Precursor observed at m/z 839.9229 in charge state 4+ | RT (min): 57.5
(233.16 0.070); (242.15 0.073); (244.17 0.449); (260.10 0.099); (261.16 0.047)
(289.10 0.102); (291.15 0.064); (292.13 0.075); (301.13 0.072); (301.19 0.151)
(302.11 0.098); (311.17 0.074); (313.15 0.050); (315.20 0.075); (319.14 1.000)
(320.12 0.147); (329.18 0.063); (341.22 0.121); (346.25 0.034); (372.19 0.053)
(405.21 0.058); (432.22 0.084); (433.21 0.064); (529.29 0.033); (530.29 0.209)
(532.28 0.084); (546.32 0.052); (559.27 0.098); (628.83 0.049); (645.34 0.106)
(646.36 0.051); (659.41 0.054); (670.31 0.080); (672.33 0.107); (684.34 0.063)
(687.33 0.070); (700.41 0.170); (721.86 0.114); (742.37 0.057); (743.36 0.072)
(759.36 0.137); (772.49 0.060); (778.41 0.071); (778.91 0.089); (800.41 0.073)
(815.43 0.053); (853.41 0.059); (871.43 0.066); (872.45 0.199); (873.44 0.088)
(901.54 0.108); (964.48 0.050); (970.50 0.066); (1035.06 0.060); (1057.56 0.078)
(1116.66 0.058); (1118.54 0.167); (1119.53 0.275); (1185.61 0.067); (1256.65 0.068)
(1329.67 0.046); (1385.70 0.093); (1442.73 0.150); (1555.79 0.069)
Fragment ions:
mz,ion
244.17,y2
315.20,y3
530.29,y5
759.36,y7
872.45,y8
1057.56,y9
529.29,y9²⁺
1185.61,y10
1256.65,y11
628.83,y11²⁺
1385.70,y12
1442.73,y13
721.86,y13²⁺
1555.79,y14
778.41,y14²⁺
319.14,b3
432.22,b4
1118.54,b10
684.34,y12-H2O²⁺
301.13,b3-H2O
302.11,b3-NH3
743.36,b7-NH3
291.15,a3
233.16,int FI-CO
242.15,int IQ
261.16,int FI
311.17,int IQS-H2O
313.15,int PSQ
329.18,int IQS
372.19,int SANV
778.91,y14²⁺ M+1
First choice: NGFIQSLKDDPSQSANVLGEAQK(+57.02)LNDSQAPK [40%]
Neutral mass: 3355.662 Da

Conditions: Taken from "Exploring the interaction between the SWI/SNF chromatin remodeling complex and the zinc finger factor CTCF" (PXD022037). Source organism: Homo sapiens. Sample details: strain: WiT49; material: cell lysate immunoprecipitate; genotype: CTCF overexpression; treatment: anti-CTCF immunoprecipitation; lysate pretreatment: Benzonase. Protease for the digest: trypsin. Acquisition: HCD on Q Exactive HF.